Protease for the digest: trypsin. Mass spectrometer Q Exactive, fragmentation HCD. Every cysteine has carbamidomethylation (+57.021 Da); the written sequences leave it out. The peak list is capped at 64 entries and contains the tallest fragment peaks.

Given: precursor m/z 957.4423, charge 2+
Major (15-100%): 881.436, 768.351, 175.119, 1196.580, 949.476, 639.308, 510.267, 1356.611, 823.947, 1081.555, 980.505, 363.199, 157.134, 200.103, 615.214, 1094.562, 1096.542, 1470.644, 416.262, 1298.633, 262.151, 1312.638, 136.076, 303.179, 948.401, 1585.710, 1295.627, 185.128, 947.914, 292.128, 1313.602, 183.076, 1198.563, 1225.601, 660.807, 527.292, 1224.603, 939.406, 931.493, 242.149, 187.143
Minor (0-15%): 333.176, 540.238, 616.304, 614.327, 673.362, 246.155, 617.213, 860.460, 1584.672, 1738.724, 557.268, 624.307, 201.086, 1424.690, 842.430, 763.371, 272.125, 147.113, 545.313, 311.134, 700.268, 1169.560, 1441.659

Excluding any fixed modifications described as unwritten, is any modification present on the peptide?
None to report.

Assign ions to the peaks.
y(1) = 147.113 | y(3) = 333.176 | y(8) = 860.460 | y(9) = 931.493 | y(10) = 1094.562 | y(11) = 1225.601 | y(12) = 1312.638 | y(13) = 1441.659 | y(15) = 1585.710 | b(2) = 200.103 | y(12)-17 = 1295.627 | b(2)-17 = 183.076 | b(3)-18 = 311.134 | immonium Y = 136.076

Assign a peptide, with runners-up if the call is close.
1. AQEGSESMYASIDLVADK [almost certain]

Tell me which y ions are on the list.
y1, y3, y8, y9, y10, y11, y12, y13 and y15.

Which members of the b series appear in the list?
b2.

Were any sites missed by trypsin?
Missed cleavages: none.

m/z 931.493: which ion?
m/z 931.493 = y(9); the last 9 residues (ASIDLVADK), charge 1+.